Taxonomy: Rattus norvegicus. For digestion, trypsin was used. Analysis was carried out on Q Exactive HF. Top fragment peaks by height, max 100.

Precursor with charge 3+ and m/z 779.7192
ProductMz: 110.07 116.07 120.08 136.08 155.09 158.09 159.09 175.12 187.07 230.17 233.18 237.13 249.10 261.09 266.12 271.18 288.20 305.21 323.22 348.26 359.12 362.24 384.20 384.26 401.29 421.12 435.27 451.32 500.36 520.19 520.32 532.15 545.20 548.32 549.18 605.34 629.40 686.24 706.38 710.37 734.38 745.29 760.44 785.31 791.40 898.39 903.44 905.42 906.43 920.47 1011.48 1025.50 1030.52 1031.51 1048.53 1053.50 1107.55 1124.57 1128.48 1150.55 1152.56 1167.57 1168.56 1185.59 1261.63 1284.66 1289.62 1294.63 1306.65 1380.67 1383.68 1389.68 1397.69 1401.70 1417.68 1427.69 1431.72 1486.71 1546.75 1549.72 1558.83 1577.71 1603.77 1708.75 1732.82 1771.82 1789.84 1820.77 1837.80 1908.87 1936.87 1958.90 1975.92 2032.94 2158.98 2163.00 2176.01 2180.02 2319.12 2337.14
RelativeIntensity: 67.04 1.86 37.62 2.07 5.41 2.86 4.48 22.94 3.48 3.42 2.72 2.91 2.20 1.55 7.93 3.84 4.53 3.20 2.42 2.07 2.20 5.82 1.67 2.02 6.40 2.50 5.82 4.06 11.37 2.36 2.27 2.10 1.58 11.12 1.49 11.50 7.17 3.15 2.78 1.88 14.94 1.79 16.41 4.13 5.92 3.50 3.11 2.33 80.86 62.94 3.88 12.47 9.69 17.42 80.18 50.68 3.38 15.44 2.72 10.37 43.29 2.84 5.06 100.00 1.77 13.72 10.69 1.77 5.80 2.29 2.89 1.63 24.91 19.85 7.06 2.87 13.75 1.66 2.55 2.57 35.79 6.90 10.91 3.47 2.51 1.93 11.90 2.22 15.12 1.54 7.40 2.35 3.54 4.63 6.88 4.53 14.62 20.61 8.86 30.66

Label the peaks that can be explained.
immonium H 110.07, immonium F 120.08, y1-NH3 158.09, immonium W 159.09, y1 175.12, internal-GE 187.07, internal-VH 237.13, internal-ME 261.09, internal-HQ 266.12, y2-NH3 271.18, y2 288.20, intact tag 305.21, internal-GEGD 359.12, b1 362.24, internal-FVH 384.20, y3-NH3 384.26, y3 401.29, internal-C(+57.02)ME 421.12, y4 500.36, internal-C(+57.02)MEV 520.19, a2 520.32, b2 548.32, internal-QC(+57.02)ME 549.18, b3 605.34, y5 629.40, a4 706.38, b4 734.38, y6 760.44, b5 791.40, y7-NH3 903.44, b6 906.43, y7 920.47, a7 1025.50, y8-H2O 1030.52, y8-NH3 1031.51, y8 1048.53, b7 1053.50, a8 1124.57, b8 1152.56, y9-H2O 1167.57, y9-NH3 1168.56, y9 1185.59, a9 1261.63, y10 1284.66, b9 1289.62, a10 1389.68, b10 1417.68, y11 1431.72, y12 1546.75, a11 1549.72, b11 1577.71, y13 1603.77, b12 1708.75, y14 1732.82, y15-H2O 1771.82, y15 1789.84, b13-NH3 1820.77, b13 1837.80, a14 1908.87, b14 1936.87, y16-NH3 1958.90, y16 1975.92, b15-NH3 2032.94, precursor 2337.14

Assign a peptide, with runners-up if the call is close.
(+304.21)-GWGEGDFVHQC(+57.02)MEVLLR
Est. probability: 0.99

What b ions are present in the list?
b1, b2, b3, b4, b5, b6, b7, b8, b9, b10, b11, b12, b13 and b14.

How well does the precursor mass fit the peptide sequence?
Taking 779.7195 as the calculated m/z, the error equals -0.4 ppm.

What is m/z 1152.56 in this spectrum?
Ion b8 is the peak at m/z 1152.56: the first 8 residues (GWGEGDFV), charge 1+.